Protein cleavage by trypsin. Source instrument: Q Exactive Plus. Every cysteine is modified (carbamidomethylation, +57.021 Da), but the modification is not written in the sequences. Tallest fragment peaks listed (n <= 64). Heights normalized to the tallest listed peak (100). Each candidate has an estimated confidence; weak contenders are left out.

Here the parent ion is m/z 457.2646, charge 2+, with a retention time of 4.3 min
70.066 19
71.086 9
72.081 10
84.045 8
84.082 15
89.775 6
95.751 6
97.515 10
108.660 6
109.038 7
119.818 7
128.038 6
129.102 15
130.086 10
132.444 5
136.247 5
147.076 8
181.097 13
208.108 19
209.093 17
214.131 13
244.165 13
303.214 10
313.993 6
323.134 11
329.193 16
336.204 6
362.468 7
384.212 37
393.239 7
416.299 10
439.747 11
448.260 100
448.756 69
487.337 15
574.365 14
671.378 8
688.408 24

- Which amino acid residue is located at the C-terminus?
  It is lysine (K).

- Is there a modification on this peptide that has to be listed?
  Negative.

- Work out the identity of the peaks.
  m/z 303.214: y2
m/z 416.299: y3
m/z 487.337: y4
m/z 574.365: y5
m/z 688.408: y6
m/z 393.239: y7++
m/z 384.212: b7++
m/z 129.102: y1-H2O
m/z 130.086: y1-NH3
m/z 671.378: y6-NH3
m/z 208.108: b2-H2O
m/z 209.093: b2-NH3
m/z 323.134: b3-NH3
m/z 448.260: prec-H2O++
m/z 448.756: prec-NH3++
m/z 70.066: Imm-P
m/z 84.045: Imm-Q-NH3
m/z 84.082: Imm-K-NH3

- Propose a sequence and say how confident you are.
  1. QPNSAIRK 0.99

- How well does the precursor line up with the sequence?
  The calculated m/z is 457.2643, so the error is +0.6 ppm.

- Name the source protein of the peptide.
  Small ribosomal subunit protein uS12z (RPS23A, Q9SF35), residues 60 to 67; number of other genes with the same peptide: 3.